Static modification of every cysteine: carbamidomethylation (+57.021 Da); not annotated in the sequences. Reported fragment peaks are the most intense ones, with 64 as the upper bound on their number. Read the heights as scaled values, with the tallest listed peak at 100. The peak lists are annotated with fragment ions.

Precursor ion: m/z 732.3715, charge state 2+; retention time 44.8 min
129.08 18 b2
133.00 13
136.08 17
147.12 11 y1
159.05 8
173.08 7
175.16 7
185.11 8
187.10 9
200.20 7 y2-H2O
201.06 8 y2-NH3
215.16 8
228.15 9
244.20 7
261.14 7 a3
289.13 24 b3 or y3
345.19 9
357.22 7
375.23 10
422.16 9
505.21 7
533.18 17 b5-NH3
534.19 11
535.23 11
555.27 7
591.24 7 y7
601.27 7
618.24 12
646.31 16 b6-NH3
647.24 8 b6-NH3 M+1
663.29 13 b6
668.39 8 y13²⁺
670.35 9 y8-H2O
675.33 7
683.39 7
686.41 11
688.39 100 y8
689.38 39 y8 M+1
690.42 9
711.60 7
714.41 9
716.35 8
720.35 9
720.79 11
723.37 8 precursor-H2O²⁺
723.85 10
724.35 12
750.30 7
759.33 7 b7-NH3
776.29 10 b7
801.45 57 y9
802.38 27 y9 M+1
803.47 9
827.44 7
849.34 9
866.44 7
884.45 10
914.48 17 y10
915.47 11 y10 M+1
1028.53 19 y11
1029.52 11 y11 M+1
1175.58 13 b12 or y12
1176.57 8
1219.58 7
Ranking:
1) GACFNIIPSGTGAAK 99%
PTMs: only the fixed ones
Calculated mass: 1462.7238 Da
Precursor error: +3.1 ppm
Intensity explained: 58%
Neutral mass: 1462.728 Da

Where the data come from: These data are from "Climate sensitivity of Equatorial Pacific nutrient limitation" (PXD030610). The sample: organism: marine plankton community; material: filtered near-surface seawater particles. The protein sample was treated with trypsin for digestion. Instrument | Orbitrap Fusion. Low-resolution MS/MS; allow 0.5 m/z on fragment masses.